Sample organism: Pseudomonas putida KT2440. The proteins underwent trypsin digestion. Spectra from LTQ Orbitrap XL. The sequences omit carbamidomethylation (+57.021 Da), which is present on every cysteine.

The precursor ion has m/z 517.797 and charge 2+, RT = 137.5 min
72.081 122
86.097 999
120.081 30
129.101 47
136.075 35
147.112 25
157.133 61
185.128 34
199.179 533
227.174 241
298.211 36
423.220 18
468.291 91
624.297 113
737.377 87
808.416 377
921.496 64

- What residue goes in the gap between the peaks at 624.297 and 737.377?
  The residue matching the gap of 113.080 is leucine or isoleucine (L/I), residue mass 113.084.

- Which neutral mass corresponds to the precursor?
  That works out to 1033.579 Da: (m/z − 1.00728) × 2.

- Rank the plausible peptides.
  ILAISNFEK (very high, 99%)

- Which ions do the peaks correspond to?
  {"y1": 147.112, "y3": 423.220, "y5": 624.297, "y6": 737.377, "y7": 808.416, "y8": 921.496, "b2": 227.174, "b3": 298.211, "y1-H2O": 129.101, "a2": 199.179, "LA-CO internal": 157.133, "LA internal": 185.128, "immonium L/I": 86.097, "immonium F": 120.081}